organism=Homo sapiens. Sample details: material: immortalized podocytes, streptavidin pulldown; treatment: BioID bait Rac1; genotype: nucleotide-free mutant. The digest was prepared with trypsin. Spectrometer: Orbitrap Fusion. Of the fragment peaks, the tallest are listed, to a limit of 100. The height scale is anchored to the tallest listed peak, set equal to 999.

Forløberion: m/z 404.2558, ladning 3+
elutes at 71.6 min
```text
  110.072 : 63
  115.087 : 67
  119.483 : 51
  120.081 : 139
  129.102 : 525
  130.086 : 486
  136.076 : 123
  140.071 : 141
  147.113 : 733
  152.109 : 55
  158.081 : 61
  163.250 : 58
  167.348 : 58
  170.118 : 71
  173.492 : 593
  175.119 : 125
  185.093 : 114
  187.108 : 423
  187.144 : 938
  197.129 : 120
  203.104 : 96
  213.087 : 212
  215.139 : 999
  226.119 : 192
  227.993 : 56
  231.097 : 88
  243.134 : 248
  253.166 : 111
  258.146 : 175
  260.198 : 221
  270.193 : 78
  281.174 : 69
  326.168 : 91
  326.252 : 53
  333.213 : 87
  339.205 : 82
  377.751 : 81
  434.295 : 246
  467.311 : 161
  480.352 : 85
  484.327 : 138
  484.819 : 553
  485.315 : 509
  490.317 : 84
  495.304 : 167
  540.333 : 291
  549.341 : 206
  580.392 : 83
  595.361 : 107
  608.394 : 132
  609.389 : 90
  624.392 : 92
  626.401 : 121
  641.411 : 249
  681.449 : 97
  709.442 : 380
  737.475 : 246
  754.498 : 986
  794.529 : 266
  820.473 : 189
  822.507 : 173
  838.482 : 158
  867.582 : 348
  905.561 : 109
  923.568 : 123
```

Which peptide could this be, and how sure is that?
LETLLRPQLK (99%)

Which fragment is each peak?
215.139: a2, 754.498: y6, 147.113: y1, 484.819: y8^2+, 129.102: y1-H2O, 485.315: y4, 130.086: y1-NH3, 867.582: y7, 540.333: y9-H2O^2+, 641.411: y5, 243.134: b2, 434.295: y7^2+, 737.475: y6-NH3, 260.198: y2, 213.087: int. ET-H2O, 549.341: y9^2+, 226.119: int. PQ, 495.304: int. LRPQ, 484.327: int. TLLR, 203.104: int. ET-CO, 624.392: y5-NH3, 326.168: b3-H2O, 231.097: int. ET, 339.205: int. PQL, 377.751: y6^2+, 270.193: int. LR

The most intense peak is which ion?
Assignment for m/z 215.139: a2, i.e. the first 2 residues (LE), charge 1+, minus CO.

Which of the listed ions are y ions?
y1, y2, y4, y5, y6, y7, y8 and y9.

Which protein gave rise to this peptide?
Synaptojanin-2 (SYNJ2, O15056), residues 349 to 358.

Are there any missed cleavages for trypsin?
No, none.